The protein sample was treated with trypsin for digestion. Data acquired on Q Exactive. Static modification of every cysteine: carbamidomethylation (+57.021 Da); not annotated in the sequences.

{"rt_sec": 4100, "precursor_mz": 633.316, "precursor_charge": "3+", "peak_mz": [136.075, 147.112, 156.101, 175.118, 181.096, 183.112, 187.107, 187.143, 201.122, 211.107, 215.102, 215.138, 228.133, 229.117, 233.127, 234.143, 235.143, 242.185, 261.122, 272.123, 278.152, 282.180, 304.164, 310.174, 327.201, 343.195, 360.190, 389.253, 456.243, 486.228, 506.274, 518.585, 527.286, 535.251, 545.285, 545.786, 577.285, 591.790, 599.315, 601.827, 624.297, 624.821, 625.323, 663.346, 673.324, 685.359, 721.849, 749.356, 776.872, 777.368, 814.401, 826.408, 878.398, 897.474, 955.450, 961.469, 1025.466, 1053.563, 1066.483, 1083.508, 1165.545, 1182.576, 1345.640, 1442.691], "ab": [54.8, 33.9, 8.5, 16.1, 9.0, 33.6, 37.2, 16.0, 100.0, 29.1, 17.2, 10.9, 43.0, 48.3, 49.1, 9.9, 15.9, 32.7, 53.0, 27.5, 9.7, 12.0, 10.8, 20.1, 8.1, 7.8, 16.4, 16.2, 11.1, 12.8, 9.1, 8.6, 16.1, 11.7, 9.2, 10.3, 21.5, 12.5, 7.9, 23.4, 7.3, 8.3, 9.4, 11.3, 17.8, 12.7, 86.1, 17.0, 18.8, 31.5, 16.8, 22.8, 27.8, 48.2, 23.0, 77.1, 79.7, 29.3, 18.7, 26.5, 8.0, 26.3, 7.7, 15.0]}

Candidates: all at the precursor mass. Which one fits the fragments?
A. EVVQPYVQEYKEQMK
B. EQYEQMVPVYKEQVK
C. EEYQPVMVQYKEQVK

A, peptide EVVQPYVQEYKEQMK. A count of matched b and y ions gives 15 for A, 1 for B and 1 for C.

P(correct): 0.99
Fragment ions:
136.075: Imm-Y
147.112: y1
201.122: a2
211.107: b2-H2O
228.133: internal VQ
229.117: b2
261.122: y2-NH3
278.152: y2
310.174: b3-H2O
327.201: internal VVQ
360.190: internal PYV
456.243: b4
535.251: y4
591.790: y9(2+)
663.346: y5
673.324: y10(2+)
721.849: y11(2+)
776.872: y12-H2O(2+)
777.368: y12-NH3(2+)
826.408: y6
955.450: y7
1066.483: y8-NH3
1083.508: y8
1165.545: y9-NH3
1182.576: y9
1345.640: y10
1442.691: y11